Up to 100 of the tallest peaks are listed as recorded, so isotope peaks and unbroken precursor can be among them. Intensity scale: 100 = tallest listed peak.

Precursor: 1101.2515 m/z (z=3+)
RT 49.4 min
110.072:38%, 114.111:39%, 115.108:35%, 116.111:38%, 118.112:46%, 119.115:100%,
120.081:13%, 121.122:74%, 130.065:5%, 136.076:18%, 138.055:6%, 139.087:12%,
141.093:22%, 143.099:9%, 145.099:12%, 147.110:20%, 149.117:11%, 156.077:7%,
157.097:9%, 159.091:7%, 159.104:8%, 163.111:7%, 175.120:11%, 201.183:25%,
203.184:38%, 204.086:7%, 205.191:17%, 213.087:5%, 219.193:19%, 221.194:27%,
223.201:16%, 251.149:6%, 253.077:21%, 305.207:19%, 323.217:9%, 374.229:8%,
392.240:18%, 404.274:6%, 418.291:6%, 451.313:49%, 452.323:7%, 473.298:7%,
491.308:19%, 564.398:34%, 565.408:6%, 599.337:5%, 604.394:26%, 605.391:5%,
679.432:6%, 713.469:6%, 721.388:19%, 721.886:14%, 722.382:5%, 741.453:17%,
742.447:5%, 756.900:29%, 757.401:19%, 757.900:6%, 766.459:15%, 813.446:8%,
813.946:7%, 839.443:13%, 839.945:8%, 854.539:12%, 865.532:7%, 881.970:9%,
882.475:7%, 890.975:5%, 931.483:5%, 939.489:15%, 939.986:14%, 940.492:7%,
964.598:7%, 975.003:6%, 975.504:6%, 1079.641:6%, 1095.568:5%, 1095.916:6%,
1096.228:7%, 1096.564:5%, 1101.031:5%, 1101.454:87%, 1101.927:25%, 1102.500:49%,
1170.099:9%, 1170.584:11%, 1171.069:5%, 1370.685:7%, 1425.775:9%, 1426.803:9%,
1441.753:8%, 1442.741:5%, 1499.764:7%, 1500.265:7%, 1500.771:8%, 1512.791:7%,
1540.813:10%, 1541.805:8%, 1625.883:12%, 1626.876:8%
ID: (+304.21)-SVLHLTQENDALHNAFQDVVSDIK(+304.21), 0.99
Molecular formula: C131[13C]14H233N39[15N]2O46
Mass error: -7.2 ppm
Intensity explained: 49%
Bonds covered: 17 of 23
Measured neutral mass: 3300.733 Da
Labelled peaks: 451.313 y1; 564.398 y2; 679.432 y3; 766.459 y4; 865.532 y5; 964.598 y6; 1079.641 y7; 1425.775 y10; 392.240 b1; 491.308 b2; 604.394 b3; 741.453 b4; 854.539 b5; 1441.753 b10; 721.388 b10++; 1512.791 b11; 756.900 b11++; 1625.883 b12; 813.446 b12++; 881.970 b13++; 473.298 b2-H2O; 1095.568 precursor-NH3+++; 110.072 H immonium; 114.111 reporter; 115.108 reporter; 116.111 reporter; 118.112 reporter; 119.115 reporter; 121.122 reporter; 721.886 b10++ 13C; 722.382 b10++ 13C2; 757.401 b11++ 13C; 757.900 b11++ 13C2; 813.946 b12++ 13C; 882.475 b13++ 13C; 1626.876 b12 13C

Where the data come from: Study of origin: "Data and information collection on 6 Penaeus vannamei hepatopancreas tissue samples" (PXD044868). Species sampled: Penaeus vannamei. The sample: material: hepatopancreas; treatment: white spot syndrome virus infection; time: 12 h post infection. Digestion of the proteins employed trypsin. Spectra were acquired on Q Exactive HF.